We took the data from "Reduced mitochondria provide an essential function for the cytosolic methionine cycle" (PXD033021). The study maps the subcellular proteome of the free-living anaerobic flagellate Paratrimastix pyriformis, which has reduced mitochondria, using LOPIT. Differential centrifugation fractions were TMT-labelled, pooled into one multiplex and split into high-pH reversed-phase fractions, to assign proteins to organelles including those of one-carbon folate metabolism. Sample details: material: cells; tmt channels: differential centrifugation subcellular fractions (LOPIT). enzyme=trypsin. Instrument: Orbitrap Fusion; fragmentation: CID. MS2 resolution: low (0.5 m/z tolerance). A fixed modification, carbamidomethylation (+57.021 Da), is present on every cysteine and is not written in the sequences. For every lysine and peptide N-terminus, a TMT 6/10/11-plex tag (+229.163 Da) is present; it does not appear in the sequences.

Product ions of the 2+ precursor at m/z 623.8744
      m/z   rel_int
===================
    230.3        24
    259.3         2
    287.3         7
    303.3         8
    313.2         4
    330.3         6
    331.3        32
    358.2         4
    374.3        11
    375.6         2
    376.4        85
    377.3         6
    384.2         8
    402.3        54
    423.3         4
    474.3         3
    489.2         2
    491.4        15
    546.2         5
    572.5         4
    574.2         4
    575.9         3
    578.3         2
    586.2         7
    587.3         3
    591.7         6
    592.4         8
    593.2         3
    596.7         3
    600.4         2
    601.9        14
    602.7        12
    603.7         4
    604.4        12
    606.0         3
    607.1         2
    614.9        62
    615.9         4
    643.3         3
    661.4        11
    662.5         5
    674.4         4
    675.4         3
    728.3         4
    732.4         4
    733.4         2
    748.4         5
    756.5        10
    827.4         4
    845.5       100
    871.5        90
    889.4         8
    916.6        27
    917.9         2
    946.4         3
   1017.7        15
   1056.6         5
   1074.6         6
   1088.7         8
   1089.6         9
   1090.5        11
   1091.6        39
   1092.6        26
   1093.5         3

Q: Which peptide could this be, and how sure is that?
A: TAPSGIDK 0.99

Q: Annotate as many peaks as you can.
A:
376.4: y1+
491.4: y2+
604.4: y3+
661.4: y4+
748.4: y5+
845.5: y6+
423.3: y6++
916.6: y7+
331.3: b1+
402.3: b2+
643.3: b5+
756.5: b6+
871.5: b7+
358.2: y1-H2O+
474.3: y2-NH3+
827.4: y6-H2O+
384.2: b2-H2O+
303.3: a1+
374.3: a2+
614.9: precursor-H2O++
377.3: y1+ isotope
662.5: y4+ isotope

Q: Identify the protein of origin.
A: Uncharacterized protein (PAPYR_5712, A0ABQ8UGY1), residues 316 to 323.

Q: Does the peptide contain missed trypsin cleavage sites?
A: None present.

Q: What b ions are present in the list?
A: b1, b2, b5, b6 and b7.

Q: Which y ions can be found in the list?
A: y1, y2, y3, y4, y5, y6 and y7.